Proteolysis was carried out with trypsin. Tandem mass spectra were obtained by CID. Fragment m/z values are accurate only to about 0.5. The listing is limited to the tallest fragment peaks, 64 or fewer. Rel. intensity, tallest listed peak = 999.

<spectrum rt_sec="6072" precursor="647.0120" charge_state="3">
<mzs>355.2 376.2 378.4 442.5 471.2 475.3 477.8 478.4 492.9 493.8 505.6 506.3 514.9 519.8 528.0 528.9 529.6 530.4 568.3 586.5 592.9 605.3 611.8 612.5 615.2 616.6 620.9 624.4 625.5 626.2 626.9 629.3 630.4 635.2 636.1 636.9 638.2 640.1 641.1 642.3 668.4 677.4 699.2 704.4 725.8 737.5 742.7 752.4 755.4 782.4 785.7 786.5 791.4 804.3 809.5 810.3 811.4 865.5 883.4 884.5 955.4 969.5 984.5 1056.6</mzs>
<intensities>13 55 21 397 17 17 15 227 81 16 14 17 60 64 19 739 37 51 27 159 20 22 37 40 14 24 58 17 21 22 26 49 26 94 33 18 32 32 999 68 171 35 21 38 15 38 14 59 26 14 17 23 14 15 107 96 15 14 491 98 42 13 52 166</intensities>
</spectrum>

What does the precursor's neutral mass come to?
The m/z less the proton mass (1.00728), all multiplied by 3, is 1938.014 Da.

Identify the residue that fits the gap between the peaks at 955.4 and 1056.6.
The interval measures 101.2 and matches threonine (T), residue mass 101.0.

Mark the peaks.
376.2 = y_4 | 442.5 = y_9++ | 478.4 = b_8++ | 492.9 = y_10++ | 530.4 = b_3 | 586.5 = y_6 | 592.9 = y_12++ | 620.9 = b_11++ | 641.1 = prec-H2O+++ | 668.4 = b_12-H2O++ | 677.4 = b_12++ | 737.5 = b_6-H2O | 755.4 = b_6 | 786.5 = y_8 | 883.4 = y_9 | 955.4 = b_8 | 984.5 = y_10 | 1056.6 = b_9

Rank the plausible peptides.
[TMT6plex]-GGWPGAEATPSLPLGGSR (prob. 99%)

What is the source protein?
Transcription factor BTF3 (Btf3, Q64152), residues 20 to 37.